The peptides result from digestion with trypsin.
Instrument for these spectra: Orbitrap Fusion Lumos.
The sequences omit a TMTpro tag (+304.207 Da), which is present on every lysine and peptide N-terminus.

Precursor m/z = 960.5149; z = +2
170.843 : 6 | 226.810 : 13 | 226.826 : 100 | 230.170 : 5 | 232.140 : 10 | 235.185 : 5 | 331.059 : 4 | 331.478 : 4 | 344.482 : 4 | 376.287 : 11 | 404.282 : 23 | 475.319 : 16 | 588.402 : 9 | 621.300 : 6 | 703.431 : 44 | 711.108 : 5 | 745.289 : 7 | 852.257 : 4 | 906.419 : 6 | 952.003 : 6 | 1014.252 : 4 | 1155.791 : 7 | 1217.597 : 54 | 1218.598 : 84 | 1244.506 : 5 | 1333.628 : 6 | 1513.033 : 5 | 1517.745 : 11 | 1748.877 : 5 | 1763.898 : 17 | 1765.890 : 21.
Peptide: VALDPLTGPMPYQ[+0.9840]GR
Match confidence: very likely
Other contenders: none
Precursor error: +0.3 ppm
Matched intensity: 36%
Cleavages seen: 7 of 14
Neutral mass: 1919.015 Da
Annotation: 232.140 = y2, 621.300 = y5, 906.419 = y8, 1217.597 = y11, 404.282 = b1, 475.319 = b2, 588.402 = b3, 703.431 = b4, 376.287 = a1, 952.003 = precursor-NH3++